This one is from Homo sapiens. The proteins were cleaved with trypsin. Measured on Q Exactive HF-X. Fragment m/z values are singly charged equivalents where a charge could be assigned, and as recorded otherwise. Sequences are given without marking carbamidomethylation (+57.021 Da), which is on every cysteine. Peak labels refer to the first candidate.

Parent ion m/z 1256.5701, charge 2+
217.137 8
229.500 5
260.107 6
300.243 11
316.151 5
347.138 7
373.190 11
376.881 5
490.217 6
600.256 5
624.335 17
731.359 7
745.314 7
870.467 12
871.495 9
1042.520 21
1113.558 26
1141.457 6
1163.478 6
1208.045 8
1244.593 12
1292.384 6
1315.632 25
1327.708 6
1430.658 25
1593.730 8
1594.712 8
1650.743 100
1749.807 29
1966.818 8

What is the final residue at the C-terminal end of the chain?
It is lysine (K).

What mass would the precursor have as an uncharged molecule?
(m/z − 1.00728) × 2 = 2511.126 Da.

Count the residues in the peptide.
23 residues long.

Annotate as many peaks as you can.
217.137 a2; 260.107 internal MQ; 316.151 internal SEV; 347.138 internal MQS; 373.190 b3; 624.335 y5; 745.314 b7-H2O; 870.467 y7; 1042.520 y9; 1113.558 y10; 1244.593 y11; 1315.632 y12; 1430.658 y13; 1593.730 y14; 1650.743 y15; 1749.807 y16

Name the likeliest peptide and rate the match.
IMQSSSEVGYDAMAGDFVNMVEK(+4.03) (99%)

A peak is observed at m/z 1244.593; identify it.
m/z 1244.593 corresponds to y11, i.e. the last 11 residues (MAGDFVNMVEK), charge 1+.